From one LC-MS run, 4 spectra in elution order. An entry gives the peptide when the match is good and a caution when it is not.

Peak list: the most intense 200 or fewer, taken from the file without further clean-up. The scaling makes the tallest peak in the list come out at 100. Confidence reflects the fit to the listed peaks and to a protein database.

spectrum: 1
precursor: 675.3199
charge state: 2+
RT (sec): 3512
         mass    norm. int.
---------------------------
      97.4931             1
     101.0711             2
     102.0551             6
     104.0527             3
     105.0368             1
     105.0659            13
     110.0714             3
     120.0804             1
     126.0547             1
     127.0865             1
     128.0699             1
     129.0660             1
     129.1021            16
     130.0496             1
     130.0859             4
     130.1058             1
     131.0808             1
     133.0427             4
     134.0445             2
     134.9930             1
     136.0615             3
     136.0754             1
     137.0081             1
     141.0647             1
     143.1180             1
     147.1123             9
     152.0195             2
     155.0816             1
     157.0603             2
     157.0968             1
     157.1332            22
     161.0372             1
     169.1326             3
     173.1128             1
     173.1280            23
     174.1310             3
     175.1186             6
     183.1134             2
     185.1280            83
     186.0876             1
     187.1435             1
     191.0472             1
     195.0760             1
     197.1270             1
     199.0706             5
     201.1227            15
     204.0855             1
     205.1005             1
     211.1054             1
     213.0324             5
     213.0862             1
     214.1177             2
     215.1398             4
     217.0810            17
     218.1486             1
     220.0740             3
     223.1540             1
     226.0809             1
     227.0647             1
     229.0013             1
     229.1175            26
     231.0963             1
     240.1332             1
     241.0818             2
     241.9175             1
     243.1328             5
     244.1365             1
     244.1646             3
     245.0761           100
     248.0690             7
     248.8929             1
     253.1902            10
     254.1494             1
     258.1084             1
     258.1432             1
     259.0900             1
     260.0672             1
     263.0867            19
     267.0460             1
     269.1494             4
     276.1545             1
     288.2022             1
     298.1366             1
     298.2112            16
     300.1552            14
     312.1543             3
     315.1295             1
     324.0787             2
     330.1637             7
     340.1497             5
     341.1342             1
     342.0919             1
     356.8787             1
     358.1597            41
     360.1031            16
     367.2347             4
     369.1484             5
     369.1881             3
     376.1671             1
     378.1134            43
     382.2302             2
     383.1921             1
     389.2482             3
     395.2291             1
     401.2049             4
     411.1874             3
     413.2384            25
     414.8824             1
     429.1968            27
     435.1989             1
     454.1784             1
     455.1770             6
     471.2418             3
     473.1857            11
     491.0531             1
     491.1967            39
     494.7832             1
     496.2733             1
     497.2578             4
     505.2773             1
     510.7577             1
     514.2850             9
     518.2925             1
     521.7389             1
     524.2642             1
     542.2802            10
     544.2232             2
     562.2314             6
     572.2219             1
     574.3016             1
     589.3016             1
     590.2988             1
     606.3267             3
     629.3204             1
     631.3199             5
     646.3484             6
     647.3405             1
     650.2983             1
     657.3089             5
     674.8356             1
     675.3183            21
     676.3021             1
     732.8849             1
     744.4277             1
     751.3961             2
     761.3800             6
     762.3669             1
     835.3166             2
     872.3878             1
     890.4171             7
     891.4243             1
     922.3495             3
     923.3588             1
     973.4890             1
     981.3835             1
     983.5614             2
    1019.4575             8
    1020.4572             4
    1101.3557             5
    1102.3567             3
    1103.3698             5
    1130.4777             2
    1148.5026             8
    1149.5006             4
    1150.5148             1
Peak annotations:
175.1186  y1 +R
288.2022  y2 +L
389.2482  y3 +T
518.2925  y4 +E
646.3484  y5 +Q
761.3800  y6 +D
890.4171  y7 +E
1019.4575  y8 +E
1148.5026  y9 +E
201.1227  b2 +SL
330.1637  b3 +E
629.3204  y5-NH3
183.1134  b2-H2O
312.1543  b3-H2O
173.1280  a2
101.0711  imm Q
102.0551  imm E
174.1310  a2 M+1
891.4243  y7 M+1
1020.4572  y8 M+1
1149.5006  y9 M+1
What it could be:
1) SLEEEDQETLR selected as M+1 (0.90)
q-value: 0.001
Protein's organism: Macaca mulatta
Order taken from the database: S1-L2

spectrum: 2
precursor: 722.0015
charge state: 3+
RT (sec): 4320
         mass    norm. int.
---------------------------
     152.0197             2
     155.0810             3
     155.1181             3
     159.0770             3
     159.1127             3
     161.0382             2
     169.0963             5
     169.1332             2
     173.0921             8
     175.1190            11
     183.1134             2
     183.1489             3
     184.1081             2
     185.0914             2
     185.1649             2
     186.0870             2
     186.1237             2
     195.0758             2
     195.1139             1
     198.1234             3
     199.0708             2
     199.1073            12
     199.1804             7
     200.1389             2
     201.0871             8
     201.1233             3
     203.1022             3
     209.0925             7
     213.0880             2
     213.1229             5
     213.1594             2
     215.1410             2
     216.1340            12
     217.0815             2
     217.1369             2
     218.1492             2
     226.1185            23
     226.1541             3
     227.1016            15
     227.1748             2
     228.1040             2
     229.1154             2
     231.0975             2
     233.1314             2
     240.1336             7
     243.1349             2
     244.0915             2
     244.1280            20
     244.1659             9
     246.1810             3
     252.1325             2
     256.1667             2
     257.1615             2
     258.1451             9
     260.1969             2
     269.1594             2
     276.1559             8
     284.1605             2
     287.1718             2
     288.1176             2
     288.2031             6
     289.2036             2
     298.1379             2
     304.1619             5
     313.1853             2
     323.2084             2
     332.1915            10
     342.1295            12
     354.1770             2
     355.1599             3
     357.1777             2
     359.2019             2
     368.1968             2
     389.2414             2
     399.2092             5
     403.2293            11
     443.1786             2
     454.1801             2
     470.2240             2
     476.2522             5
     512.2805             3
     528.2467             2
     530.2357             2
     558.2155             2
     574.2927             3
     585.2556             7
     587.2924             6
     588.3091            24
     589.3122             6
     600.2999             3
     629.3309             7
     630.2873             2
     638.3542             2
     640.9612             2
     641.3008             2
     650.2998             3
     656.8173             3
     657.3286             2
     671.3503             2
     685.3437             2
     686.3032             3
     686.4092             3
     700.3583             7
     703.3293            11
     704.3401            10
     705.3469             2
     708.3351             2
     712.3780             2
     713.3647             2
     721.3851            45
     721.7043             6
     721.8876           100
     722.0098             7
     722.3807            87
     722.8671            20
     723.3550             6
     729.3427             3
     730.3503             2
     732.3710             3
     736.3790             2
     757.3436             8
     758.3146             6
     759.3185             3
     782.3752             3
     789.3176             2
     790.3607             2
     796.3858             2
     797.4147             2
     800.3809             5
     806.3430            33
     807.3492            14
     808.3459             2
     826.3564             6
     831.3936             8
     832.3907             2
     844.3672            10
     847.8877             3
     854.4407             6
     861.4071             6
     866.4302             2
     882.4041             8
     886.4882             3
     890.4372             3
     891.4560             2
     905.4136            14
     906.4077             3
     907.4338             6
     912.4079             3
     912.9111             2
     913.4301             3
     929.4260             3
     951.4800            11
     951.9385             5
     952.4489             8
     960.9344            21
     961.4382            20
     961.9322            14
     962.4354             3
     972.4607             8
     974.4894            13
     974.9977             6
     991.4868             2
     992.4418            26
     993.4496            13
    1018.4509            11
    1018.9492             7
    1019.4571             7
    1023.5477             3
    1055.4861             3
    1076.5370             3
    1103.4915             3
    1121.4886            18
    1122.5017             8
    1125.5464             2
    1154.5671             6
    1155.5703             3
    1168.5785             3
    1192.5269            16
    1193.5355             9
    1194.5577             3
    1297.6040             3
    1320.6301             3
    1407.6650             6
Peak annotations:
332.1915  y3 +GQK
403.2293  y4 +A
588.3091  y6 +GQ
703.3293  y7 +D
806.3430  y8 +C
905.4136  y9 +V
992.4418  y10 +S
1121.4886  y11 +E
1192.5269  y12 +A
1320.6301  y13 +K
1407.6650  y14 +S
790.3607  y16++ +TA
847.8877  y17++ +D
912.4079  y18++ +E
960.9344  y19++ +P
640.9612  y19+++
1018.4509  y20++ +D
244.1280  b2 +KD
470.2240  b4 +PE
585.2556  b5 +D
686.3032  b6 +T
757.3436  b7 +A
844.3672  b8 +S
972.4607  b9 +K
630.2873  b12++ +AES
257.1615  y2-H2O
258.1451  y2-NH3
789.3176  y8-NH3
1103.4915  y11-H2O
951.9385  y19-H2O++
226.1185  b2-H2O
227.1016  b2-NH3
826.3564  b8-H2O
216.1340  a2
313.1853  a3
729.3427  a7
155.0810  int(TA-H2O)
159.0770  int(AS)
173.0921  int(TA)
185.0914  int(DP-CO)
186.0870  int(GQ)
199.0708  int(DT-H2O)
200.1389  int(KA)
201.0871  int(AE)
213.0880  int(DP)
217.0815  int(DT)
269.1594  int(ASK-H2O)
287.1718  int(ASK)
288.1176  int(DTA)
342.1295  int(DPE)
443.1786  int(PEDT)
217.1369  a2 M+1
228.1040  b2-NH3 M+1
589.3122  y6 M+1
641.3008  y19+++ M+1
730.3503  a7 M+1
807.3492  y8 M+1
808.3459  y8 M+2
912.9111  y18++ M+1
961.4382  y19++ M+1
961.9322  y19++ M+2
962.4354  y19++ M+3
993.4496  y10 M+1
1018.9492  y20++ M+1
1019.4571  y20++ M+2
1122.5017  y11 M+1
1193.5355  y12 M+1
What it could be:
1) KDPEDTASKAESVCDGQAGQK (0.99)
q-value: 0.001
Order taken from the database: G16-Q17, G19-K21

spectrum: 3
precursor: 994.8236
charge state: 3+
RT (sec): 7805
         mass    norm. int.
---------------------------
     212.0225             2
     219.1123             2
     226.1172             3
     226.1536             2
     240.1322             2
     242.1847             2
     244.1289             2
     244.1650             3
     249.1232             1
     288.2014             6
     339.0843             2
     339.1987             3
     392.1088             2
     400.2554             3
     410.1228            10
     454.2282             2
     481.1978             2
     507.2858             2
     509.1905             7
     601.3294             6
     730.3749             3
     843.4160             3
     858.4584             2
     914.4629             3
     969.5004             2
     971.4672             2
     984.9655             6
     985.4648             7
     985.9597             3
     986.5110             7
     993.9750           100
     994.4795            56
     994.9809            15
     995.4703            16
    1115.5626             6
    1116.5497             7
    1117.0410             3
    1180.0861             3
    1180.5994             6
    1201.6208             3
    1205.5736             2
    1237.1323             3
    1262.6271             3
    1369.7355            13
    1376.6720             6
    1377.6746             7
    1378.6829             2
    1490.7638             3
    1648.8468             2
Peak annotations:
400.2554  y4
601.3294  y6 +SN
730.3749  y7 +E
858.4584  y8 +K
986.5110  y9 +Q
1115.5626  y10 +E
1262.6271  y11 +F
1376.6720  y12 +N
969.5004  y9-NH3
994.4795  p+++
1377.6746  y12 M+1
1378.6829  y12 M+2
What it could be:
1) AVC(cam)VLKGDS(ph)PVQGTINFEQKESNGPVK selected as M+1 (0.75)
2) AVC(cam)VLKGDSPVQGT(ph)INFEQKESNGPVK selected as M+1 (0.10)
Protein's organism: Macaca mulatta

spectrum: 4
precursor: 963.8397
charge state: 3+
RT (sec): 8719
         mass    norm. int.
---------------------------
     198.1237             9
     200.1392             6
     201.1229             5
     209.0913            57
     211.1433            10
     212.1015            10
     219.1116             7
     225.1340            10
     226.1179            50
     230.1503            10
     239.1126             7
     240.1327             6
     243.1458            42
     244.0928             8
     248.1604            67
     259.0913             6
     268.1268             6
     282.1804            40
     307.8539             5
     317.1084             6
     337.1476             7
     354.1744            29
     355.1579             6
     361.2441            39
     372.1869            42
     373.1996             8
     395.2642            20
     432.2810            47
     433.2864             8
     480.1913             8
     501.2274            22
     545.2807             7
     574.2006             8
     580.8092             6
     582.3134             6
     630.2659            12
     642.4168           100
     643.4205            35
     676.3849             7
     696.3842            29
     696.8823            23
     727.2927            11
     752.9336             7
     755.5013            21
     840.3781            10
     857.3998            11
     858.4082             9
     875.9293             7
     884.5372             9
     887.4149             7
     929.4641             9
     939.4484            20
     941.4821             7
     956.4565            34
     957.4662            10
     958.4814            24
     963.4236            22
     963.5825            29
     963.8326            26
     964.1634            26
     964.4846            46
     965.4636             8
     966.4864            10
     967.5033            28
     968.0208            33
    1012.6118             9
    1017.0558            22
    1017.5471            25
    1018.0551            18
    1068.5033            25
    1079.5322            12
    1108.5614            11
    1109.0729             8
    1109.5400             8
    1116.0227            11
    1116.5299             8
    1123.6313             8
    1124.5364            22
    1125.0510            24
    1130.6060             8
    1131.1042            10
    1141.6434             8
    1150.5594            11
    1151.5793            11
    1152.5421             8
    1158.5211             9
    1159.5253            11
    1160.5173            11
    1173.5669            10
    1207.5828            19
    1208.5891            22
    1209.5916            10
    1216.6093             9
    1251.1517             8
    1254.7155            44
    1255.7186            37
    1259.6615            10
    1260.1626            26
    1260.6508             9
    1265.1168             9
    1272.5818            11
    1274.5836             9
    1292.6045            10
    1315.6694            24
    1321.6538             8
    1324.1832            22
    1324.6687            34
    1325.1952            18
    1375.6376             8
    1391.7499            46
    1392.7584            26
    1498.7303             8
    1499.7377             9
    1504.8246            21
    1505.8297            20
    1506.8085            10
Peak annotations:
248.1604  y2 +TK
361.2441  y3 +L
432.2810  y4 +A
642.4168  y6 +PI
755.5013  y7 +L
884.5372  y8 +E
1012.6118  y9 +Q
1254.7155  y11 +NQ
1391.7499  y12 +H
696.3842  y12++
1504.8246  y13 +L
752.9336  y13++
967.5033  y17++
1017.0558  y18++ +V
1130.6060  y20++ +NL
1259.6615  y22++ +EE
1324.1832  y23++ +E
243.1458  b2 +NK
372.1869  b3 +E
501.2274  b4 +E
630.2659  b5 +E
857.3998  b7 +NL
956.4565  b8 +V
1158.5211  b10 +SN(deam)
1272.5818  b11 +N
1498.7303  b13 +IL
939.4484  b16++ +HNQ
1124.5364  b19++ +QEL
1265.1168  b22++ +PIA
1321.6538  b23++ +L
230.1503  y2-H2O
1123.6313  y10-NH3
1251.1517  y22-NH3++
1315.6694  y23-NH3++
225.1340  b2-H2O
226.1179  b2-NH3
354.1744  b3-H2O
355.1579  b3-NH3
727.2927  b6-NH3
840.3781  b7-NH3
1116.0227  b19-NH3++
963.8326  p+++
211.1433  int(LP)
244.0928  int(EN)
259.0913  int(EE)
282.1804  int(PIA)
317.1084  int(SN(deam)N)
395.2642  int(LPIA)
433.2864  y4 M+1
643.4205  y6 M+1
696.8823  y12++ M+1
858.4082  b7 M+1
957.4662  b8 M+1
964.1634  p+++ M+1
1116.5299  b19-NH3++ M+1
1131.1042  y20++ M+1
1159.5253  b10 M+1
1255.7186  y11 M+1
1260.1626  y22++ M+1
1392.7584  y12 M+1
1499.7377  b13 M+1
1505.8297  y13 M+1
What it could be:
1) NKEEENLVSN(deam)NILHNQQELPIALTK (0.85)
2) NKEEENLVSNN(deam)ILHNQQELPIALTK (0.10)
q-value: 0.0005
Order taken from the database: N1-K2, N6-L7, S9-N10, N15-Q16, P20-I21, T24-K25

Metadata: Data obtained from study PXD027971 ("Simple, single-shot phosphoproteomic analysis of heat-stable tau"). Species in the dataset: Macaca mulatta and Rattus norvegicus. The sample: material: dorsolateral prefrontal cortex; time: 28.6 years of age; age group: aged; extract: heat-stable fraction, total lysate (unenriched). Enzyme: trypsin. Instrument for these spectra: Q Exactive.